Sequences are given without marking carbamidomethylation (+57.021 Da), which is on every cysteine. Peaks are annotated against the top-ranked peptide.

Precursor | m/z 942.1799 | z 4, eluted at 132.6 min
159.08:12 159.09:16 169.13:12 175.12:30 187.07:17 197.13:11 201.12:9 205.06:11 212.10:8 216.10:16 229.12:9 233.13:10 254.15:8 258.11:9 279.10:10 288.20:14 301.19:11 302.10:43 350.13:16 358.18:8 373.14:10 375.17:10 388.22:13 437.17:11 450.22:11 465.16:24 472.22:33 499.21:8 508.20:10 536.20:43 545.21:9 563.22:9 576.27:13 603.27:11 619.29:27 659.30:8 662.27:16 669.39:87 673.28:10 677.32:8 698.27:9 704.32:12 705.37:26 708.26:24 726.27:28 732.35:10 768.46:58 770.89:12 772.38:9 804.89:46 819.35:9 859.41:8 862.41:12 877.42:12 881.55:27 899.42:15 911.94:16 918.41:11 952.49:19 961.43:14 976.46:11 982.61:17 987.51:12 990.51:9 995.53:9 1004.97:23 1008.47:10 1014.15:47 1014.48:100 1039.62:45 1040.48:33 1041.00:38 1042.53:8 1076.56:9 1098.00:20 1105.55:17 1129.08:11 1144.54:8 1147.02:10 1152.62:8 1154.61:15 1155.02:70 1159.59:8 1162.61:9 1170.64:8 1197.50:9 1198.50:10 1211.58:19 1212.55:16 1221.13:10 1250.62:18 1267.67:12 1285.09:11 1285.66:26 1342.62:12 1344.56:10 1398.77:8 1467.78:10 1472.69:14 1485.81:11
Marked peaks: 175.12 (y1), 705.37 (y5), 877.42 (y7), 990.51 (y8), 804.89 (y13++), 862.41 (y14++), 911.94 (y15++), 976.46 (y16++), 1004.97 (y17++), 1040.48 (y18++), 1098.00 (y19++), 732.35 (y19+++), 1155.02 (y20++), 1211.58 (y21++), 1285.09 (y22++), 1014.15 (y26+++), 205.06 (b2), 563.22 (b6), 726.27 (b7), 1197.50 (b11), 1344.56 (b12), 859.41 (y7-H2O), 499.21 (b6-CH4SO), 545.21 (b6-H2O), 708.26 (b7-H2O), 258.11 (int(EGA)), 302.10 (int(GDE)), 358.18 (int(YPP)), 373.14 (int(DAGE)), 375.17 (int(PYN)), 472.22 (int(PPYN)), 619.29 (int(PPYNF)), 1014.48 (y26+++ M+1), 1198.50 (b11 M+1)
Peptide candidates:
#1 M[+15.9949]GTEGAYPPYNFINDAGEVDGFERELGDELCKR (0.90)
Modified residues: oxidation on M1 | Molecular formula: C162H241N43O57S2 | Precursor error: +4.8 ppm | Share of listed intensity explained: 43% | Bond coverage: 17 of 32 | Taxon: Ruegeria pomeroyi | Order taken from the database: M1-G2, T3-A6, P8-N11, G21-E25, G27-D28, E29-K32

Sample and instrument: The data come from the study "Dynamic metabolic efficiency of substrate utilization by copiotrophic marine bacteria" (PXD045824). Organisms in this study: Alteromonas macleodii and Ruegeria pomeroyi DSS-3. Protease for the digest: trypsin. The experiment used Orbitrap Fusion as its mass spectrometer.